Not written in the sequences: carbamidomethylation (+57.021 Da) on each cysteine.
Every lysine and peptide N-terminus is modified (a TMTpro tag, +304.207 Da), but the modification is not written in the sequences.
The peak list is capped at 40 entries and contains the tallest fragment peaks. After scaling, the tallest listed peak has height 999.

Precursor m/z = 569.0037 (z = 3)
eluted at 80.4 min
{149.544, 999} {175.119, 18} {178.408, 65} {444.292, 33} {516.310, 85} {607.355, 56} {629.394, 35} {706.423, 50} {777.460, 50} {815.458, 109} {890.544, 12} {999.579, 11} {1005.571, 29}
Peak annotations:
y1 +R	175.119
y4 +GVL	444.292
y5 +Y	607.355
y6 +V	706.423
y7 +A	777.460
y8 +L	890.544
y9 +D	1005.571
b2 +PN	516.310
b3 +L	629.394
b5 +AD	815.458
b7 +LA	999.579
Assignment: PNLADLAVYGVLR
Reliability: 0.99
Modifications: only the fixed ones; Bond coverage: 9 of 12; Organism: Homo sapiens; Residues the ladder does not order: P1-N2, G10-L12

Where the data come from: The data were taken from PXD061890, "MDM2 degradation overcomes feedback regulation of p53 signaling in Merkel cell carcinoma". This one is from Homo sapiens. The proteins were cleaved with trypsin. Precursors were fragmented using HCD; instrument: Orbitrap Fusion Lumos.